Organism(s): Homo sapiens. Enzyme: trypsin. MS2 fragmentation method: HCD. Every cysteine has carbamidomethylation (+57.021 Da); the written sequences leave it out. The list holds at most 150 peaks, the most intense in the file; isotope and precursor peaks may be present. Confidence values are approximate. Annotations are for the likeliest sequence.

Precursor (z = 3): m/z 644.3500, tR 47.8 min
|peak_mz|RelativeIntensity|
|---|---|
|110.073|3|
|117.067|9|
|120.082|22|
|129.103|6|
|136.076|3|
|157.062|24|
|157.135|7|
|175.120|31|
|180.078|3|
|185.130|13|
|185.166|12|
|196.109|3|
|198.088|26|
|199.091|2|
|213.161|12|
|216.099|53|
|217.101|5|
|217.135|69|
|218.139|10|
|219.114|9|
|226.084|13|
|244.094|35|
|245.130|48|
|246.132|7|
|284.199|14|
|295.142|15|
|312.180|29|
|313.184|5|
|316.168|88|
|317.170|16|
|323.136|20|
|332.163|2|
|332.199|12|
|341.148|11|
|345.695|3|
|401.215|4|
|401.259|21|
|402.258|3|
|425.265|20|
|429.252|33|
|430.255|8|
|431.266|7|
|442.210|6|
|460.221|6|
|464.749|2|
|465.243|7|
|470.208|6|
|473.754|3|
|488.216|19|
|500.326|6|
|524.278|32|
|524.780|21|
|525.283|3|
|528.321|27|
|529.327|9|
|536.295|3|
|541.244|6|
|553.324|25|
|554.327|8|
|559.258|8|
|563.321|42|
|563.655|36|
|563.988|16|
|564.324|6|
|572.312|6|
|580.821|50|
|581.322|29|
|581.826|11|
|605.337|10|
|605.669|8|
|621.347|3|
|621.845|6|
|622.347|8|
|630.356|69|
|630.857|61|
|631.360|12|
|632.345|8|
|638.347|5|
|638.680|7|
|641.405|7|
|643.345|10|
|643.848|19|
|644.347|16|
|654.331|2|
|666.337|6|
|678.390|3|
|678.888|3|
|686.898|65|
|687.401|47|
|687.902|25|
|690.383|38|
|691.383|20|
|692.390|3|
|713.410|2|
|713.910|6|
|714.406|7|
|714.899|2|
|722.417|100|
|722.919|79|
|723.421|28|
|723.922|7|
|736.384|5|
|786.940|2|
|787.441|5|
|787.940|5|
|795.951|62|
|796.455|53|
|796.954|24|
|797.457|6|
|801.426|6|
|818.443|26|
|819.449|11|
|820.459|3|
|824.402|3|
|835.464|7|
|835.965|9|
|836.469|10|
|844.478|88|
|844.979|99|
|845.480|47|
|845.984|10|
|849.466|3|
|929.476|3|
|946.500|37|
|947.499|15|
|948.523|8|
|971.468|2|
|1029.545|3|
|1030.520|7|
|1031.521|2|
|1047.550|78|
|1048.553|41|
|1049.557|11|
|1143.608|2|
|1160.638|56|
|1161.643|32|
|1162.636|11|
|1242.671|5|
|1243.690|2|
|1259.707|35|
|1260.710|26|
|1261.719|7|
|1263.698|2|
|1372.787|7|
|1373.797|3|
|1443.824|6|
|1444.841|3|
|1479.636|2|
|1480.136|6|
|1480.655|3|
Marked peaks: y(1) +R = 175.120 | y(2) +H = 312.180 | y(3) +I = 425.265 | y(4) +Q = 553.324 | y(5) +H = 690.383 | y(5)^2+ = 345.695 | y(6) +Q = 818.443 | y(7) +Q = 946.500 | y(7)^2+ = 473.754 | y(8) +T = 1047.550 | y(8)^2+ = 524.278 | y(9) +I = 1160.638 | y(9)^2+ = 580.821 | y(10) +V = 1259.707 | y(10)^2+ = 630.356 | y(11) +I = 1372.787 | y(11)^2+ = 686.898 | y(12) +A = 1443.824 | y(12)^2+ = 722.417 | y(13)^2+ +F = 795.951 | y(14)^2+ +P = 844.478 | y(14)^3+ = 563.321 | b(2) +(+42.01)-GG = 157.062 | b(3) +S = 244.094 | b(4) +P = 341.148 | b(5) +F = 488.216 | b(6) +A = 559.258 | y(4)-17 = 536.295 | y(6)-17^2+ = 401.215 | y(7)-17 = 929.476 | y(7)-17^2+ = 465.243 | y(8)-18 = 1029.545 | y(8)-17 = 1030.520 | y(9)-17 = 1143.608 | y(9)-17^2+ = 572.312 | y(10)-17 = 1242.671 | y(10)-18^2+ = 621.347 | y(10)-17^2+ = 621.845 | y(11)-17^2+ = 678.390 | y(12)-18^2+ = 713.410 | y(12)-17^2+ = 713.910 | y(13)-18^2+ = 786.940 | y(13)-17^2+ = 787.441 | y(14)-17^2+ = 835.965 | b(3)-18 = 226.084 | b(4)-18 = 323.136 | b(5)-18 = 470.208 | b(6)-18 = 541.244 | b(7)-18 = 654.331 | a(3) = 216.099 | a(5) = 460.221 | parent-18^3+ = 638.347 | parent^3+ = 644.347 | internal AI-28 = 157.135 | internal AI = 185.130 | internal IV-28 = 185.166 | internal IV = 213.161 | internal PF-28 = 217.135 | internal FA = 219.114 | internal PF = 245.130 | internal AIV = 284.199 | internal PFA = 316.168 | internal SPF = 332.163 | internal FAI = 332.199 | internal PFAI = 429.252 | internal FAIV = 431.266 | internal PFAIV = 528.321 | internal PFAIVI = 641.405 | immonium H = 110.073 | immonium F = 120.082 | a(3) 13C = 217.101 | internal PF-28 13C = 218.139 | internal PF 13C = 246.132 | y(2) 13C = 313.184 | internal PFA 13C = 317.170 | internal PFAI 13C = 430.255 | y(8)^2+ 13C = 524.780 | y(8)^2+ 13C2 = 525.283 | internal PFAIV 13C = 529.327 | y(4) 13C = 554.327 | y(14)^3+ 13C = 563.655 | y(14)^3+ 13C2 = 563.988 | y(14)^3+ 13C3 = 564.324 | y(9)^2+ 13C = 581.322 | y(9)^2+ 13C2 = 581.826 | y(10)-17^2+ 13C = 622.347 | y(10)^2+ 13C = 630.857 | y(10)^2+ 13C2 = 631.360 | parent-18^3+ 13C = 638.680 | y(11)-17^2+ 13C = 678.888 | y(11)^2+ 13C = 687.401 | y(11)^2+ 13C2 = 687.902 | y(5) 13C = 691.383 | y(5) 13C2 = 692.390 | y(12)-17^2+ 13C = 714.406 | y(12)^2+ 13C = 722.919 | y(12)^2+ 13C2 = 723.421 | y(12)^2+ 13C3 = 723.922 | y(13)-17^2+ 13C = 787.940 | y(13)^2+ 13C = 796.455 | y(13)^2+ 13C2 = 796.954 | y(13)^2+ 13C3 = 797.457 | y(6) 13C = 819.449 | y(6) 13C2 = 820.459 | y(14)-17^2+ 13C = 836.469 | y(14)^2+ 13C = 844.979 | y(14)^2+ 13C2 = 845.480 | y(14)^2+ 13C3 = 845.984 | y(7) 13C = 947.499 | y(8)-17 13C = 1031.521 | y(8) 13C = 1048.553 | y(8) 13C2 = 1049.557 | y(9) 13C = 1161.643 | y(10) 13C = 1260.710 | y(10) 13C2 = 1261.719 | y(11) 13C = 1373.797
Call: (+42.01)-GGSPFAIVITQQHQIHR (prob. 0.99)
Elemental formula: C86H135N27O24; Matched intensity: 92%; Bond coverage: 15 of 16; From protein: Nuclear receptor coactivator 5 (NCOA5, Q9HCD5); Protein positions: 248-264; Observed mass: 1930.028 Da